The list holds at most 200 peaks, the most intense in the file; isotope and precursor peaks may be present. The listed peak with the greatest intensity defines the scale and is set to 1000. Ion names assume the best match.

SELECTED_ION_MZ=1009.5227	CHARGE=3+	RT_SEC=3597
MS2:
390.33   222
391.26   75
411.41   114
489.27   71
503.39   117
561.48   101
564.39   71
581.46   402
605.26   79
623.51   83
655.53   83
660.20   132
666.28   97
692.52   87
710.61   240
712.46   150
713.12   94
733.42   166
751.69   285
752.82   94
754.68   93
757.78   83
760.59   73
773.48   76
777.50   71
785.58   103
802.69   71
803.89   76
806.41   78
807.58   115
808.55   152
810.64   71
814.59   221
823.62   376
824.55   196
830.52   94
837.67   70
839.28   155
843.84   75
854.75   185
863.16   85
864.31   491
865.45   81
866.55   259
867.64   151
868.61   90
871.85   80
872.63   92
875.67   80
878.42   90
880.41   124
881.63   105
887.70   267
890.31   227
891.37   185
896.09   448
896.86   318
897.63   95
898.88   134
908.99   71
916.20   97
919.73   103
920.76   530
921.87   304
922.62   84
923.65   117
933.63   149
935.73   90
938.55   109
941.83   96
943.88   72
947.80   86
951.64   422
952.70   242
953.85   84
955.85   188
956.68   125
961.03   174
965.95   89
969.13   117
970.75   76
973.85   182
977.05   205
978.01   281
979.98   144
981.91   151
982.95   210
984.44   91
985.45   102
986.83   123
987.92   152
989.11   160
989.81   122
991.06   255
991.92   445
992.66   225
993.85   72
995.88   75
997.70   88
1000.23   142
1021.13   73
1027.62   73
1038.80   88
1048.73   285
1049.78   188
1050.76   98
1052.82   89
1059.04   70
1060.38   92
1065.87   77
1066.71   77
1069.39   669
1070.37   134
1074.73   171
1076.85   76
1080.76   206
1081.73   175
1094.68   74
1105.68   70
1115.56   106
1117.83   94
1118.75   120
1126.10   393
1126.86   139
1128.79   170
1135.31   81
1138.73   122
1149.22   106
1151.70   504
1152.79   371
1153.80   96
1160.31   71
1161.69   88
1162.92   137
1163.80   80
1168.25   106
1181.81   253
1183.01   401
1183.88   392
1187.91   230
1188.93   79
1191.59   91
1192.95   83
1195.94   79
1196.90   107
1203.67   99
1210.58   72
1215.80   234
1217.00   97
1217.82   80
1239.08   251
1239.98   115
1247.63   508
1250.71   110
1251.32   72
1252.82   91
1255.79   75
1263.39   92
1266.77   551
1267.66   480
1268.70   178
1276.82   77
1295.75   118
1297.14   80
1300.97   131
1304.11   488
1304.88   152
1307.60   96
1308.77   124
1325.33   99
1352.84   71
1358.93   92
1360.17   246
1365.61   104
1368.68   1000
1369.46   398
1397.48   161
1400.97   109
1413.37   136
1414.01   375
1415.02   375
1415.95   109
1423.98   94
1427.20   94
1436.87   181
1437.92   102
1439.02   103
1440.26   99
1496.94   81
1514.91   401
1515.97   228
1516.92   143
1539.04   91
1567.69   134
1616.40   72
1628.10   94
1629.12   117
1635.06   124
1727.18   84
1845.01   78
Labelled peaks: {"411.41": "y3 +VHR", "623.51": "y5 +LV", "866.55": "y7 +DK", "1181.81": "y10 +GEE", "864.31": "y15^2+", "920.76": "y16^2+ +L", "977.05": "y17^2+ +I", "1069.39": "y19^2+ +IA", "1126.10": "y20^2+ +I", "1183.01": "y21^2+ +D", "1247.63": "y22^2+ +Q", "1304.11": "y23^2+ +L", "1368.68": "y24^2+ +E", "777.50": "b6", "1074.73": "b9 +IIA", "802.69": "b14^2+", "923.65": "b16^2+ +EL", "1138.73": "b20^2+", "1308.77": "b23^2+ +KLV", "1276.82": "y11-H2O", "867.64": "y7 13C"}
Top candidate: YKELQDIIAILGMDELGEEDKLVVHR
Confidence: firm
Other contenders: none
Mods: none; Molecular formula: C134H220N34O43S; Theoretical neutral mass: 3025.5794 Da; Share of listed intensity explained: 19%; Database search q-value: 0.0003; Protein match: ATP synthase subunit beta (atpD, P37809); Protein positions: 377-402; Taxon: Bacillus subtilis; Stretches of unproven order: Y1-K2, I8-A9, G12-D14, E15-L16, G17-E19, L22-V23, V24-R26

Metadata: Sample: Bacillus subtilis subsp. subtilis str. 168. Conditions of this sample: strain: 168 trp+; material: cells (intracellular proteins); extract: Arg-C digest; method: LTQ Orbitrap Elite, CID. Dissociation method: CID. MS2 resolution: low (0.5 m/z tolerance).